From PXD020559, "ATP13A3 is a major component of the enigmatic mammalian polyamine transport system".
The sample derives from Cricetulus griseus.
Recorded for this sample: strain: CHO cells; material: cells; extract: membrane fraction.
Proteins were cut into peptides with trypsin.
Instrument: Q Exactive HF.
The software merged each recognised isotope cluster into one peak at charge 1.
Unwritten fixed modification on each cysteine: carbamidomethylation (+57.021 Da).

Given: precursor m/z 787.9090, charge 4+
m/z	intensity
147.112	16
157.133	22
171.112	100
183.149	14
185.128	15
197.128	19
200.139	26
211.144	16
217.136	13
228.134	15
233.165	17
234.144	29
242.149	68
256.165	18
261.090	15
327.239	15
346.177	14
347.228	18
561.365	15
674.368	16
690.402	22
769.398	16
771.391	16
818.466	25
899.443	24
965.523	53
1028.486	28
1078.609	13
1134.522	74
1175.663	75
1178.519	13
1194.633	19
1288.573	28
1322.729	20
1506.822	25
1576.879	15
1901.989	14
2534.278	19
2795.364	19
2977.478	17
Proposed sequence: VAALMEEQCRPQTKPSFPLFQETLLSK (0.99)
Molecular formula: C140H226N36O42S2 | Theoretical neutral mass: 3147.6097 Da | Precursor mass error: -0.9 ppm | Matched intensity: 61% | Backbone bonds with an ion: 14 of 26 | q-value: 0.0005 | Protein match: Telomere length regulation protein TEL2 homolog (Telo2, A0A9J7GCU1) | Observed mass: 3147.607 Da | Residues the ladder does not order: V1-A2, L4-E6, E7-K14, P15-S16, T23-L24
Interpreted peaks: b2+ 171.112 | y10+ 1175.663 | b3+ 242.149 | y8+ 965.523 | y2+ 234.144 | y7+ 818.466 | y13+ 1506.822 | y6+ 690.402 | int. AL-CO 157.133 | y11+ 1322.729 | y20-NH3++ 1194.633 | y21+ 2534.278 | int. AAL 256.165 | y3+ 347.228 | y1+ 147.112 | int. PL 211.144 | int. ME 261.090 | y5+ 561.365 | int. AL 185.128 | int. PL-CO 183.149 | y9+ 1078.609